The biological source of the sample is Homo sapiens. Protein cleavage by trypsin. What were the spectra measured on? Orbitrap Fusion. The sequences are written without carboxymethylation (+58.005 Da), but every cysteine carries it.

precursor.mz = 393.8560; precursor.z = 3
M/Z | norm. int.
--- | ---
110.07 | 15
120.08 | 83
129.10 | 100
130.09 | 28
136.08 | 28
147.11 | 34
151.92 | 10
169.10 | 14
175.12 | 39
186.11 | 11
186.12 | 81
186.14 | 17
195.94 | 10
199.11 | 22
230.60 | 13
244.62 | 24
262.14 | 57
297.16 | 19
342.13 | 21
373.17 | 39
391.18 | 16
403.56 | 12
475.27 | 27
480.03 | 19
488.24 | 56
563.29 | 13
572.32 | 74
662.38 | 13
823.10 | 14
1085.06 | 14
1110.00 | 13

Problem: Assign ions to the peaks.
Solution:
147.11 y1 +K
262.14 y2 +D
391.18 y3 +E
488.24 y4 +P
244.62 y4^2
186.12 b2 +GK
563.29 b5 +ETF
129.10 y1-18
130.09 y1-17
373.17 y3-18
169.10 b2-17
297.16 b3-18
342.13 PED internal
120.08 imm F

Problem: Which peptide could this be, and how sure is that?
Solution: GKETFEPEDK
Estimated probability: 99%
Close rivals: n/a